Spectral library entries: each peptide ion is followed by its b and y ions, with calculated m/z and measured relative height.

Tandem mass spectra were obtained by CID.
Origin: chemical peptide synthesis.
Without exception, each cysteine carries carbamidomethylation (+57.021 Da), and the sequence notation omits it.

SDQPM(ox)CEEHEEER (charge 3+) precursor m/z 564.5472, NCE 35
  175.1190(1) = y1
  203.0663(2) = b2
  217.1057(1) = y3 2+
  304.1616(2) = y2
  331.1248(4) = b3
  350.1565(1) = y5 2+
  414.6778(1) = y6 2+
  428.1776(1) = b4
  433.2041(1) = y3
  479.1991(1) = y7 2+
  559.2144(1) = y8 2+
  562.2467(1) = y4
  575.2130(1) = b5
  630.2188(1) = b10 2+
  632.7321(3) = y9 2+
  681.2585(100) = y10 2+
  694.7401(1) = b11 2+
  699.3057(1) = y5
  735.2437(1) = b6
  745.2877(7) = y11 2+
  759.2614(1) = b12 2+
  802.8012(1) = y12 2+
  828.3483(1) = y6
  864.2863(1) = b7
  957.3908(1) = y7
  993.3288(1) = b8
  1117.4215(1) = y8
  1264.4569(1) = y9

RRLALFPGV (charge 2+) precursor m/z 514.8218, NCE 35
  175.1077(3) = y2
  249.1690(2) = b4 2+
  272.1605(100) = y3
  305.7110(14) = b5 2+
  313.2095(7) = b2
  379.2452(85) = b6 2+
  419.2289(25) = y4
  426.2935(4) = b3
  427.7716(34) = b7 2+
  436.7713(3) = y8 2+
  456.2823(83) = b8 2+
  497.3307(50) = b4
  532.3130(1) = y5
  603.3501(1) = y6
  610.4147(11) = b5
  716.4341(5) = y7
  757.4832(38) = b6
  872.5353(4) = y8
  911.5574(4) = b8

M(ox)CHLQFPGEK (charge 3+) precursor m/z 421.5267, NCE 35
  147.1128(7) = y1
  167.0921(1) = y3 2+
  215.6185(36) = y4 2+
  223.0698(2) = b3 2+
  276.1554(13) = y2
  279.6118(2) = b4 2+
  289.1526(12) = y5 2+
  308.0733(6) = b2
  333.1768(15) = y3
  343.6411(41) = b5 2+
  353.1819(5) = y6 2+
  409.7240(23) = y7 2+
  417.1753(1) = b6 2+
  430.2296(100) = y4
  445.1322(14) = b3
  465.7017(2) = b7 2+
  478.2534(13) = y8 2+
  494.2124(8) = b8 2+
  558.2163(29) = b4
  558.2687(29) = y9 2+
  558.7337(29) = b9 2+
  577.2980(47) = y5
  686.2749(21) = b5
  705.3566(5) = y6
  818.4407(1) = y7
  833.3433(9) = b6
  987.4175(1) = b8

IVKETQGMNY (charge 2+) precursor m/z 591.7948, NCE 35
  182.0812(4) = y1
  213.1598(18) = b2
  286.1761(1) = b5 2+
  296.1241(44) = y2
  341.2547(6) = b3
  378.7162(1) = b7 2+
  427.1646(4) = y3
  444.2364(3) = b8 2+
  470.2973(10) = b4
  484.1860(39) = y4
  485.7186(3) = y8 2+
  501.2579(37) = b9 2+
  535.2527(4) = y9 2+
  571.3450(22) = b5
  612.2446(18) = y5
  699.4036(66) = b6
  713.2923(9) = y6
  756.4250(7) = b7
  842.3349(36) = y7
  887.4655(94) = b8
  970.4299(100) = y8
  1001.5084(17) = b9
  1069.4983(5) = y9

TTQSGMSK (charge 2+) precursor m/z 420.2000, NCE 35
  147.1128(3) = y1
  203.1026(36) = b2
  234.1448(6) = y2
  255.1230(2) = y5 2+
  319.1523(10) = y6 2+
  331.1612(4) = b3
  365.1853(5) = y3
  369.6762(17) = y7 2+
  475.2147(1) = b5
  509.2388(31) = y5
  606.2552(28) = b6
  637.2974(100) = y6
  693.2872(3) = b7
  738.3451(5) = y7

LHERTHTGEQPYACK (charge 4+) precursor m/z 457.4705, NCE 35
  147.1128(1) = y1
  154.0754(1) = y2 2+
  179.4362(1) = b4 3+
  189.5939(1) = y3 2+
  190.6001(1) = b3 2+
  213.1187(1) = b5 3+
  251.1503(1) = b2
  258.8050(1) = b6 3+
  268.6506(1) = b4 2+
  271.1256(1) = y4 2+
  292.4876(1) = b7 3+
  307.1435(2) = y2
  311.4948(1) = b8 3+
  319.1745(1) = b5 2+
  319.6520(89) = y5 2+
  354.5089(3) = b9 3+
  378.1806(32) = y3
  380.1928(1) = b3
  383.6812(1) = y6 2+
  387.7039(39) = b6 2+
  397.1951(100) = b10 3+
  397.5135(100) = y10 3+
  429.5461(8) = b11 3+
  431.1960(1) = y11 3+
  438.2278(1) = b7 2+
  448.2025(1) = y7 2+
  466.7385(1) = b8 2+
  476.7133(1) = y8 2+
  483.2297(1) = y12 3+
  483.9005(7) = b12 3+
  507.5795(1) = b13 3+
  526.2440(1) = y13 3+
  527.2371(1) = y9 2+
  531.2598(19) = b9 2+
  536.2939(1) = b4
  541.2439(13) = y4
  560.9231(1) = b14 3+
  571.9302(1) = y14 3+
  595.2891(84) = b10 2+
  595.7666(60) = y10 2+
  637.3416(1) = b5
  638.2966(38) = y5
  643.8154(2) = b11 2+
  646.2904(1) = y11 2+
  724.3410(1) = y12 2+
  725.3471(1) = b12 2+
  760.8657(1) = b13 2+
  766.3552(1) = y6
  774.4006(1) = b6
  857.3917(1) = y14 2+
  875.4482(1) = b7
  895.3978(1) = y7
  1061.5123(1) = b9

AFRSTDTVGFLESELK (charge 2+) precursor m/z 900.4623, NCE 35
  260.1969(5) = y2
  375.2139(4) = b3
  389.2395(2) = y3
  462.2459(2) = b4
  468.2327(2) = b9 2+
  476.2715(16) = y4
  511.2819(1) = y9 2+
  541.7669(4) = b10 2+
  563.2936(3) = b5
  598.3090(5) = b11 2+
  605.3141(9) = y5
  619.3192(3) = y11 2+
  662.8303(6) = b12 2+
  669.8430(1) = y12 2+
  678.3206(77) = b6
  706.3463(3) = b13 2+
  713.3590(4) = y13 2+
  718.3981(21) = y6
  779.3682(12) = b7
  791.4096(8) = y14 2+
  827.4096(11) = b15 2+
  865.4666(15) = y7
  878.4366(100) = b8
  922.4880(26) = y8
  935.4581(13) = b9
  1021.5565(9) = y9
  1082.5265(39) = b10
  1122.6041(74) = y10
  1195.6106(23) = b11
  1237.6311(5) = y11
  1324.6532(40) = b12
  1338.6787(5) = y12
  1411.6852(6) = b13
  1425.7108(9) = y13
  1540.7278(47) = b14
  1653.8119(24) = b15

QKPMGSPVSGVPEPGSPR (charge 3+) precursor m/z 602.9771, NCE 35
  175.1190(1) = y1
  180.1055(1) = y3 2+
  243.1307(1) = b4 2+
  257.1426(4) = y5 2+
  257.1608(4) = b2
  272.1717(2) = y2
  315.1574(1) = b6 2+
  354.2136(1) = b3
  359.2037(3) = y3
  363.6838(1) = b7 2+
  370.1903(44) = y7 2+
  413.2180(5) = b8 2+
  416.2252(2) = y4
  419.7245(2) = y8 2+
  448.2352(8) = y9 2+
  456.7340(5) = b9 2+
  485.2448(11) = b10 2+
  485.2541(11) = b4
  491.7513(2) = y10 2+
  513.2780(20) = y5
  534.7789(100) = b11 2+
  542.2755(5) = b5
  583.3054(3) = b12 2+
  629.3076(3) = b6
  633.3279(1) = y13 2+
  642.3206(4) = y6
  647.8267(7) = b13 2+
  696.3530(2) = b14 2+
  724.8638(1) = b15 2+
  726.3604(1) = b7
  727.3588(1) = y15 2+
  739.3734(99) = y7
  768.3798(4) = b16 2+
  775.8852(3) = y16 2+
  816.9061(2) = b17 2+
  825.4287(1) = b8
  838.4418(1) = y8
  895.4632(4) = y9
  912.4608(1) = b9
  969.4822(2) = b10
  982.4952(2) = y10
  1068.5507(15) = b11
  1178.6165(1) = y12
  1294.6460(1) = b13

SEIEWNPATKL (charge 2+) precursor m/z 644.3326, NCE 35
  217.0819(26) = b2
  260.1969(26) = y2
  265.1708(3) = y5 2+
  322.1923(1) = y6 2+
  330.1660(25) = b3
  361.2445(25) = y3
  415.2320(2) = y7 2+
  432.2816(7) = y4
  459.2086(46) = b4
  479.7533(1) = y8 2+
  529.3344(83) = y5
  536.2953(72) = y9 2+
  578.7853(23) = b10 2+
  643.3774(1) = y6
  645.2878(1) = b5
  759.3308(48) = b6
  829.4567(100) = y7
  856.3835(2) = b7
  927.4207(19) = b8
  958.4993(70) = y8
  1028.4684(49) = b9
  1071.5834(44) = y9
  1156.5634(9) = b10
  1200.6259(1) = y10

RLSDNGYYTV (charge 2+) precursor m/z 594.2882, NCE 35
  219.1339(18) = y2
  270.1924(1) = b2
  293.6508(1) = b5 2+
  322.1616(1) = b6 2+
  357.2245(1) = b3
  382.1973(10) = y3
  403.6932(1) = b7 2+
  472.2514(5) = b4
  485.2249(11) = b8 2+
  535.7487(100) = b9 2+
  545.2606(3) = y4
  602.2820(1) = y5
  643.3158(2) = b6
  716.3250(2) = y6
  806.3792(26) = b7
  831.3519(1) = y7
  918.3840(1) = y8
  969.4424(48) = b8
  1070.4901(9) = b9